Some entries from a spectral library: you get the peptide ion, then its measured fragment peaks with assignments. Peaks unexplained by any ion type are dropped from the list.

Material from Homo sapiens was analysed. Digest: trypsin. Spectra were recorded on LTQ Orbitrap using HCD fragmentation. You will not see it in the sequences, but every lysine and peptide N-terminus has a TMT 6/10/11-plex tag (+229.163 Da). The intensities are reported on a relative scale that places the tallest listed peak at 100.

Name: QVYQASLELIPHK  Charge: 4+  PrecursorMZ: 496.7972
748.417 9 b4
723.475 5 y4
620.361 31 b3
610.388 74 y3
592.370 6 a3
513.335 25 y2
457.298 73 b2
443.252 4 internal SLEL
429.303 14 a2
401.202 6 internal ASLE
376.276 46 y1
358.229 63 b1
356.220 5 internal LEL
330.234 8 a1
330.166 15 internal SLE
305.698 27 y3++
292.130 3 internal YQ
257.171 24 y2++
243.134 24 internal LE
235.119 6 internal PH
230.170 36 intact tag
215.139 9 internal LE-CO
201.124 14 internal SL
183.113 4 internal SL-H2O
173.129 17 internal SL-CO
136.076 100 immonium Y
110.071 14 immonium H
Confidence: confident